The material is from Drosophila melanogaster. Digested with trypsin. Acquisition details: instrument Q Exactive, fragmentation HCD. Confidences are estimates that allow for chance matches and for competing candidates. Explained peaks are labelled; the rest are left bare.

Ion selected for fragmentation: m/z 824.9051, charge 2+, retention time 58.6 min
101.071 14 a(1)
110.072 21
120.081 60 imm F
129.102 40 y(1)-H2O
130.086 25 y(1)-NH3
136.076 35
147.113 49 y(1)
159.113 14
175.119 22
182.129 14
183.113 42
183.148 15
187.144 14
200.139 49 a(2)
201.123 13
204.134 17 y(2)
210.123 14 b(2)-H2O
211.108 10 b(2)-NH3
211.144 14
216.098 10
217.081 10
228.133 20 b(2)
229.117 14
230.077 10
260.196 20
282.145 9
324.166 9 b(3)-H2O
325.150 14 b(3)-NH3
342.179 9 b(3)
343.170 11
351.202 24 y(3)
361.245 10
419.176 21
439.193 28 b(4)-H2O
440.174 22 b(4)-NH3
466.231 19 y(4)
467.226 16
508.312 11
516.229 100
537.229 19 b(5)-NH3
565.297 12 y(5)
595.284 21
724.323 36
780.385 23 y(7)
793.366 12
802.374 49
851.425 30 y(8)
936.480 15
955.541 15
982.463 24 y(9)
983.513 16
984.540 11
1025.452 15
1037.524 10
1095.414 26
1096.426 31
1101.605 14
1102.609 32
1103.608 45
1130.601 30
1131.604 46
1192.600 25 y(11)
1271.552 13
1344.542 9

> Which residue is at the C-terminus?
Lysine [K].

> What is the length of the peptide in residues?
It contains 15 residues.

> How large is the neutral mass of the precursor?
Neutral mass: 1647.796 Da; formula: (m/z − 1.00728) × 2.

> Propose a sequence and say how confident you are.
QVNDPLMASQVDFGK [confident, 99%]

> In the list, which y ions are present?
y1, y2, y3, y4, y5, y7, y8, y9 and y11.

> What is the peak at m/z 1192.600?
mz=1192.600; ion=y(11); description=the last 11 residues (PLMASQVDFGK), charge 1+

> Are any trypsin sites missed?
Missed cleavages: none.

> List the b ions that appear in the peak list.
b2 and b3.